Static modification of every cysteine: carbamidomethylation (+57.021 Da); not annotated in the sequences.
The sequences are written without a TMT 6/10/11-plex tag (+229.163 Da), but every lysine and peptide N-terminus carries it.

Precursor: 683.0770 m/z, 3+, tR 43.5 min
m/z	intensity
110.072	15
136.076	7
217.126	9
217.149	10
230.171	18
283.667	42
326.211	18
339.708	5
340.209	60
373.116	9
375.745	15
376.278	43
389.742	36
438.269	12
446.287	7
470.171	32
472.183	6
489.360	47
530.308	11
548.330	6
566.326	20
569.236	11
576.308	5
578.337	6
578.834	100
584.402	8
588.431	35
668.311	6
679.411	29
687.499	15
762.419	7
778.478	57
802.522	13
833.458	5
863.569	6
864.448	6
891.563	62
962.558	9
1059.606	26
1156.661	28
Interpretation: AHQLVLPPCDVVIK
How sure: very strong
Next best: none found
Mods: only the fixed ones
Monoisotopic mass: 2046.2065 Da
Precursor error: +1.3 ppm
Matched intensity: 87%
Backbone bonds with an ion: 12 of 13
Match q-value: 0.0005
Interpreted peaks:
110.072,imm H
230.171,whole tag
283.667,b3^2
340.209,b4^2
373.116,int PCD
376.278,y1
389.742,b5^2
438.269,b2
446.287,b6^2
470.171,int PPCD
489.360,y2
530.308,y7^2
566.326,b3
569.236,int PPCDV
578.834,y8^2
588.431,y3
668.311,int PPCDVV
679.411,b4
687.499,y4
778.478,b5
802.522,y5
863.569,a6
891.563,b6
962.558,y6
1059.606,y7
1156.661,y8

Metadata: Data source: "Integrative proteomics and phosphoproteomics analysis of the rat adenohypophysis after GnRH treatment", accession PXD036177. Species sampled: Rattus norvegicus. Recorded for this sample: material: adenohypophysis; multiplexed conditions: negative control and GnRH (gonadorelin) treated. Digestion enzyme: trypsin. MS2 spectra: HCD, acquired on Q Exactive HF.